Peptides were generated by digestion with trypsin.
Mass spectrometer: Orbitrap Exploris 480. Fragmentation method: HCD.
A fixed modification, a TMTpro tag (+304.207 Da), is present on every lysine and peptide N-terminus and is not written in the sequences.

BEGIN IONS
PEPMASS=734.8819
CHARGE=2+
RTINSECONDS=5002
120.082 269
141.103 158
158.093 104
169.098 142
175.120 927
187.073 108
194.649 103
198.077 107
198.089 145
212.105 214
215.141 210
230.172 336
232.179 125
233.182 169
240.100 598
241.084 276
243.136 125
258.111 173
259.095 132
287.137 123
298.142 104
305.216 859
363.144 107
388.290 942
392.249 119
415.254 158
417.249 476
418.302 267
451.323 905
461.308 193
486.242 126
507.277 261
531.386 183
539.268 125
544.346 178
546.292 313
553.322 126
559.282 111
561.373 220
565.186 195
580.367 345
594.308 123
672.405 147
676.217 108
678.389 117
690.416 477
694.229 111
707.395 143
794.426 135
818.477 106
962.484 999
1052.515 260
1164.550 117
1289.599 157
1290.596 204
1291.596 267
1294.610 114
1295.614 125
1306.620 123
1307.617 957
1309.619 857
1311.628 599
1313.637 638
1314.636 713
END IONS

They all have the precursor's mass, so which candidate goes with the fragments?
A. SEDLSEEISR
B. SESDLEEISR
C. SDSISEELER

C fits best. Compare the matched b and y ions: 3 for A, 3 for B and 10 for C.

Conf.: 99%
Peak identities: {"y1+": 175.120, "y3+": 417.249, "y4+": 546.292, "y8+": 962.484, "b1+": 392.249, "b2+": 507.277, "b3+": 594.308, "b4+": 707.395, "b5+": 794.426, "b7+": 1052.515, "y1-NH3+": 158.093, "y2-NH3+": 287.137, "whole tag": 305.216}